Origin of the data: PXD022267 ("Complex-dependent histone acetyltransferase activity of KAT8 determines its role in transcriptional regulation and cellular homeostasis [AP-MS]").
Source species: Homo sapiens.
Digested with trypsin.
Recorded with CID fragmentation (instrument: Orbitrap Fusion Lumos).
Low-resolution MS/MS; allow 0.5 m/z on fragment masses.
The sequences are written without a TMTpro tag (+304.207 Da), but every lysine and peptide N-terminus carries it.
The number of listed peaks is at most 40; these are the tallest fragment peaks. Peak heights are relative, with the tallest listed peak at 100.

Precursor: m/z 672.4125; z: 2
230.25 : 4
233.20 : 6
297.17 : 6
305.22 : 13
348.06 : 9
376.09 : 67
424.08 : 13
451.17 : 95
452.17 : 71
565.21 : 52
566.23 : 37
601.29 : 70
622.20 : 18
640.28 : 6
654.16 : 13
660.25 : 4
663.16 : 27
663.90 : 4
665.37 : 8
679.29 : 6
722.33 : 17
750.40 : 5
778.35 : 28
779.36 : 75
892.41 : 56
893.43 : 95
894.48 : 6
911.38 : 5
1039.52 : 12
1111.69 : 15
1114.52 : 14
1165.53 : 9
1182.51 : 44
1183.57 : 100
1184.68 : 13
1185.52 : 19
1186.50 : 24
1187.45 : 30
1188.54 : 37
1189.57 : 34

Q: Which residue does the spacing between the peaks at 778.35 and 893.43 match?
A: Observed 115.08, residue mass 115.03, matched to aspartate (D).

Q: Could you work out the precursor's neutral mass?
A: Multiplying (m/z − 1.00728) by 2 gives a neutral mass of 1342.810 Da.

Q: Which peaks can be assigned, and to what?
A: y1 +K at 451.17; y3 +VD at 665.37; y4 +G at 722.33; y5 +G at 779.36; y6 +L at 892.41; b2 +FL at 565.21; b3 +G at 622.20; b4 +G at 679.29; b5 +V at 778.35; b6 +D at 893.43; a1 at 424.08; a5 at 750.40; precursor-H2O^2 at 663.16; b6 13C at 894.48

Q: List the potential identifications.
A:
#1 FLGGVDK: confident